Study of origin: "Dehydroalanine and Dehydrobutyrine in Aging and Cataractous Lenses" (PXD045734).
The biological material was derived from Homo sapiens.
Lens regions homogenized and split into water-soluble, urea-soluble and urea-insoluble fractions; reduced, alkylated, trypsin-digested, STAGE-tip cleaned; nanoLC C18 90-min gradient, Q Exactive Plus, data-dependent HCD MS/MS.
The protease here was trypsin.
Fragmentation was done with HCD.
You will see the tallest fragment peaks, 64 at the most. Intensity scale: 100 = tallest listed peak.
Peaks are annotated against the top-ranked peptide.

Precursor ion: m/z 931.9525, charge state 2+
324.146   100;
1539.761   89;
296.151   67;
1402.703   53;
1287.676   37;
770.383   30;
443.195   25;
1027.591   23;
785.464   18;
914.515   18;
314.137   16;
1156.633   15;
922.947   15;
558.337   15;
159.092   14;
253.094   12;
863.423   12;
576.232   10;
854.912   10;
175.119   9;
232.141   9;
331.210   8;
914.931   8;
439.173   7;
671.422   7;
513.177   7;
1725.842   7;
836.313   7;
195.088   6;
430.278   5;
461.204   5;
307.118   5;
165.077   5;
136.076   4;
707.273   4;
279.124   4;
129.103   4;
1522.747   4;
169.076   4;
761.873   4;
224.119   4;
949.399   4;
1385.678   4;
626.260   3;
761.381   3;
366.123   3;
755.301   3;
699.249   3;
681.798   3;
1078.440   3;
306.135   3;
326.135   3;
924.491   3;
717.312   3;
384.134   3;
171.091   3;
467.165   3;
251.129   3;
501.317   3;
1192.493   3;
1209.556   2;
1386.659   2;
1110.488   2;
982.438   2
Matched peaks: 175.119 (y1+), 232.141 (y2+), 331.210 (y3+), 430.278 (y4+), 501.317 (y5+), 558.337 (y6+), 671.422 (y7+), 785.464 (y8+), 914.515 (y9+), 1027.591 (y10+), 1156.633 (y11+), 1287.676 (y12+), 1402.703 (y13+), 1539.761 (y14+), 770.383 (y14++), 1725.842 (y15+), 863.423 (y15++), 324.146 (b2+), 461.204 (b3+), 576.232 (b4+), 707.273 (b5+), 836.313 (b6+), 949.399 (b7+), 1078.440 (b8+), 1192.493 (b9+), 681.798 (b11++), 717.312 (b12++), 1385.678 (y13-NH3+), 1522.747 (y14-NH3+), 761.381 (y14-H2O++), 761.873 (y14-NH3++), 854.912 (y15-NH3++), 306.135 (b2-H2O+), 443.195 (b3-H2O+), 296.151 (a2+), 922.947 (parent-H2O++), 253.094 (internal HD), 384.134 (internal HDM), 439.173 (internal WHD), 513.177 (internal HDME), 159.092 (immonium W)
Assignment: HWHDMELQ(+0.98)NLGAVVGR
ID confidence: very strong, 99%
Modified residues: deamidation on Q8 | Elemental formula: C81H123N25O24S | Calculated mass: 1861.8894 Da | Precursor error: +0.6 ppm | Backbone bonds with an ion: 15 of 15 | From protein: Phakinin (BFSP2, Q13515) | Position in protein: 354-369 | Species: Homo sapiens | Order not shown by the fragments: none